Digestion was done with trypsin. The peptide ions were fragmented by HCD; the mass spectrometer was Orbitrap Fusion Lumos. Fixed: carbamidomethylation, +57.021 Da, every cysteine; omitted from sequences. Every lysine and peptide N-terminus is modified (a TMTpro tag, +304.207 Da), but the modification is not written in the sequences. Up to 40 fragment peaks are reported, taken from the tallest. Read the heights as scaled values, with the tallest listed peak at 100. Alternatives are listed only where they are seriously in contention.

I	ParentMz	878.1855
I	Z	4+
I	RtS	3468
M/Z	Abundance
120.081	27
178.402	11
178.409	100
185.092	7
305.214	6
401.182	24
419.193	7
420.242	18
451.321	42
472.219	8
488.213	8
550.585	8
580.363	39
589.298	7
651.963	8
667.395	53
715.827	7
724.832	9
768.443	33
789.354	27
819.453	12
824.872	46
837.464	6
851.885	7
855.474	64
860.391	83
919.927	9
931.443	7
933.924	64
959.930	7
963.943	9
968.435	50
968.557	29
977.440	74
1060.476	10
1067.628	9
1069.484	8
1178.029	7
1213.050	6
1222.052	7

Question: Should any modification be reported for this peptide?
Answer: Yes, record deamidation on N1.

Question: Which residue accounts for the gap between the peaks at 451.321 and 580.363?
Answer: The step is 129.042; glutamate (E) has residue mass 129.043 and matches it.

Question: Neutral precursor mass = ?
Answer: Neutral mass = 4 × (m/z − 1.00728) = 3508.713 Da.

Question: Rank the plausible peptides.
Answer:
  N(deam)GSETHTGNTGSEAAFSPSFSAVISTSEK (almost certain)

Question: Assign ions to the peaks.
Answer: imm(F) = 120.081, internal SP = 185.092, intact tag = 305.214, internal EAAF = 419.193, b1 = 420.242, y1 = 451.321, y2 = 580.363, internal PSFSAV = 589.298, y3 = 667.395, b12-H2O++ = 715.827, b12++ = 724.832, y4 = 768.443, b13++ = 789.354, b14++ = 824.872, y5-H2O = 837.464, b15-NH3++ = 851.885, y5 = 855.474, b15++ = 860.391, b6 = 931.443, b16++ = 933.924, b17-H2O++ = 968.435, y6 = 968.557, b17++ = 977.440, b19-H2O++ = 1060.476, y7 = 1067.628, b19++ = 1069.484, b21-NH3++ = 1178.029, b22-H2O++ = 1213.050, b22++ = 1222.052

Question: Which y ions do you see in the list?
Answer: y1, y2, y3, y4, y5, y6 and y7.

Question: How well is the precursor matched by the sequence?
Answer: Calculated m/z 878.1846 implies an error of +1.1 ppm.